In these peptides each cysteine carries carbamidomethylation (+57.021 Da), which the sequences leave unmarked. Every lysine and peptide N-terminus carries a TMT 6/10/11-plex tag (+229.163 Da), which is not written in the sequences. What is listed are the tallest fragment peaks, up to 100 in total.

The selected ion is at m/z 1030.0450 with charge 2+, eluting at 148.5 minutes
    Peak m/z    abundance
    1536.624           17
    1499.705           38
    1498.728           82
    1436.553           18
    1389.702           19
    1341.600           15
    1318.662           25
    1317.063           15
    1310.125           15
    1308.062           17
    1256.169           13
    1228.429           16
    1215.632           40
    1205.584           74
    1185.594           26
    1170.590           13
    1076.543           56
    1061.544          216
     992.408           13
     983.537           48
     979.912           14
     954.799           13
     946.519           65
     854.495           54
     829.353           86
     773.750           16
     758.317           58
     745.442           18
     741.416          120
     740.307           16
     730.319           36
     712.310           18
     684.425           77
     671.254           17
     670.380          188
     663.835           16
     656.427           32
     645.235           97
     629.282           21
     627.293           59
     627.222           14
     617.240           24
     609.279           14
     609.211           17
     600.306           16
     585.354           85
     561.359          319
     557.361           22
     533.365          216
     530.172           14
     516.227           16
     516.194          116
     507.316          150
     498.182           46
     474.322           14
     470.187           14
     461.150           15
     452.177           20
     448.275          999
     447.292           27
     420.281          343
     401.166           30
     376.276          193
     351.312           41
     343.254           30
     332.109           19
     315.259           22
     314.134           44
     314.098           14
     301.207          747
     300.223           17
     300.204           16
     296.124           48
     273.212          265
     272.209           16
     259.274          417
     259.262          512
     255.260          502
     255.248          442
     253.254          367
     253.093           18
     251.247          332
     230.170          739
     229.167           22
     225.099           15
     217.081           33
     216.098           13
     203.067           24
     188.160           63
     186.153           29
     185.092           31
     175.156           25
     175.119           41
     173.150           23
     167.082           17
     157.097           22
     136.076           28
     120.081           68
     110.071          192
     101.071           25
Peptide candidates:
- AFIPSESDELAYMK: secure
PTMs: only the fixed ones | Backbone bonds with an ion: 11 of 13 | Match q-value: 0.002 | Measured neutral mass: 2058.075 Da
Ions assigned: 120.08: imm F, 136.08: imm Y, 157.10: int. PS-CO, 167.08: int. PS-H2O, 185.09: int. PS, 203.07: int. SD, 217.08: int. SE, 230.17: intact tag, 273.21: a1+, 296.12: int. PSE-H2O, 301.21: b1+, 314.10: int. ESD-H2O, 314.13: int. PSE, 332.11: int. ESD, 376.28: y1+, 401.17: int. PSES, 420.28: a2+, 448.28: b2+, 461.15: int. ESDE, 507.32: y2+, 516.19: int. PSESD, 533.37: a3+, 561.36: b3+, 645.24: int. PSESDE, 670.38: y3+, 741.42: y4+, 745.44: b5+, 854.50: y5+, 983.54: y6+, 1076.54: b8+, 1185.59: y8+, 1205.58: b9+, 1318.66: b10+, 1389.70: b11+, 1498.73: y11+

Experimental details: The sample was obtained from Mytilus galloprovincialis. The study tests how two cryoprotectants, dimethyl sulfoxide and ethylene glycol, affect Mediterranean mussel oocytes, either alone with flash freezing or followed by monitored slow freezing, against seawater controls. Oocytes from four females were split into five treatments. The 20 samples were TMT-labelled and pooled, so each run holds a mix of conditions. Conditions of this sample: material: oocytes; multiplexed conditions: seawater control, DMSO 1.5 M, ethylene glycol 1.5 M, each cryoprotectant with flash freezing or monitored slow freezing; fraction: 4. The proteins underwent trypsin digestion. Instrument = LTQ Orbitrap Elite.